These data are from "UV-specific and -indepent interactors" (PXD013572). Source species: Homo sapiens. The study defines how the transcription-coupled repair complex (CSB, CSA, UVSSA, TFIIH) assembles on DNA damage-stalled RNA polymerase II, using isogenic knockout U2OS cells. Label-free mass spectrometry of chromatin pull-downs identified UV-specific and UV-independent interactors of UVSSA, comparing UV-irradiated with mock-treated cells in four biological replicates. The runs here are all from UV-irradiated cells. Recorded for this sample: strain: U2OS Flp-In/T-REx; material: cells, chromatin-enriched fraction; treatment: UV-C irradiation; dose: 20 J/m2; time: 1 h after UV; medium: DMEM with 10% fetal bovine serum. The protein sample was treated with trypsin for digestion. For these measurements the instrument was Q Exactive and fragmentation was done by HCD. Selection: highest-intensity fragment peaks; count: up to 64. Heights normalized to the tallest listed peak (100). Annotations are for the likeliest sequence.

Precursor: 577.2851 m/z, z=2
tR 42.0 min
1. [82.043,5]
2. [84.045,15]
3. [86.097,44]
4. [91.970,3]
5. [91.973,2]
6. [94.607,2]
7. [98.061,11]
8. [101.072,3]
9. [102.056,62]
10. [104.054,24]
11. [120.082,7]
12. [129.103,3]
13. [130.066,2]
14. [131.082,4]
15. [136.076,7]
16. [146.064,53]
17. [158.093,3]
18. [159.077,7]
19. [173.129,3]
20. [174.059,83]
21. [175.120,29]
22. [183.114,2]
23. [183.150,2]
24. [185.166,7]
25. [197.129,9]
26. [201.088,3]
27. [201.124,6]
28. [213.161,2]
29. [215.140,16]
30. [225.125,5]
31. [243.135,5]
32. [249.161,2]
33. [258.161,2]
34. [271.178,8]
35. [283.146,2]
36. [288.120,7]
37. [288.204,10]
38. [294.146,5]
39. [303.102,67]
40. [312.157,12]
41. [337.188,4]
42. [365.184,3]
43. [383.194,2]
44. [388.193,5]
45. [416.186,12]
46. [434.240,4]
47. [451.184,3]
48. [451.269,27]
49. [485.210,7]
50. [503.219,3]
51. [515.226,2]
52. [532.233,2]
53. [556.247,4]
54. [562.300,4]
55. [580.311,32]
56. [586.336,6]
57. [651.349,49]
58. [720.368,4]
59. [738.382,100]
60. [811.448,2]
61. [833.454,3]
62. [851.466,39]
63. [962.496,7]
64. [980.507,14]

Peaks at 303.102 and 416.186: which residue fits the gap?
That is a gap of 113.084, so it matches leucine or isoleucine (L/I) (residue mass 113.084).

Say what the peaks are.
84.045 [E-H2O immonium] | 86.097 [L/I immonium] | 102.056 [E immonium] | 104.054 [M immonium] | 131.082 [internal SA-CO] | 136.076 [Y immonium] | 146.064 [a1] | 158.093 [y1-NH3] | 159.077 [internal SA] | 173.129 [internal LS-CO] | 174.059 [b1] | 175.120 [y1] | 183.114 [internal LS-H2O] | 201.088 [internal AE] | 201.124 [internal LS] | 215.140 [internal EL-CO] | 225.125 [internal EL-H2O] | 243.135 [internal EL] | 271.178 [y2-NH3] | 288.120 [internal SAE] | 288.204 [y2] | 303.102 [b2] | 388.193 [a3] | 416.186 [b3] | 434.240 [y3-NH3] | 451.184 [internal SAEY] | 451.269 [y3] | 485.210 [b4-H2O] | 503.219 [b4] | 556.247 [b5-H2O] | 562.300 [y4-H2O] | 580.311 [y4] | 651.349 [y5] | 720.368 [y6-H2O] | 738.382 [y6] | 833.454 [y7-H2O] | 851.466 [y7] | 962.496 [y8-H2O] | 980.507 [y8]

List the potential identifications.
1) (+42.01)-MELSAEYLR [99%]

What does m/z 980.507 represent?
For m/z 980.507, the assignment is y8: the last 8 residues (ELSAEYLR), charge 1+.